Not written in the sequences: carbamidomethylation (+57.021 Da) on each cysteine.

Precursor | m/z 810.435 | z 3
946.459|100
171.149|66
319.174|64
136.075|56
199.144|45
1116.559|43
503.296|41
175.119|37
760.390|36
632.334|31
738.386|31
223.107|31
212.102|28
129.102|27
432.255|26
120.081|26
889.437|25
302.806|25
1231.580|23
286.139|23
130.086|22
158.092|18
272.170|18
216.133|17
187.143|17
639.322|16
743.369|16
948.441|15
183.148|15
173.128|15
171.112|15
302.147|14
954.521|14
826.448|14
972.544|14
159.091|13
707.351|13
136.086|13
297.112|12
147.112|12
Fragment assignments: y1-17 at 158.092, int. GL at 171.112, a2 at 171.149, y1 at 175.119, b2 at 199.144, int. IDG at 286.139, y3-17 at 302.147, y3 at 319.174, y4 at 432.255, y5 at 503.296, y6 at 632.334, y7-17 at 743.369, y7 at 760.390, b16-18^2+ at 826.448, y8 at 889.437, y9 at 946.459, b9-18 at 954.521, b9 at 972.544, y11 at 1116.559, y12 at 1231.580
Leading candidate: VVINKDTTTIIDGLGEQEAISGR
Match probability: 99%
Lower-ranked matches: n/a
Modified residues: none
Explained intensity: 61%
Bond coverage: 12 of 22
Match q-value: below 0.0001
Taxon: Proteus mirabilis
Order not shown by the fragments: I3-T9, G13-L14, S21-G22

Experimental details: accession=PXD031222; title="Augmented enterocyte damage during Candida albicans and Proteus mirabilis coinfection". The study covers Candida albicans and Proteus mirabilis HI4320. Protease: trypsin. Instrument | Q Exactive HF.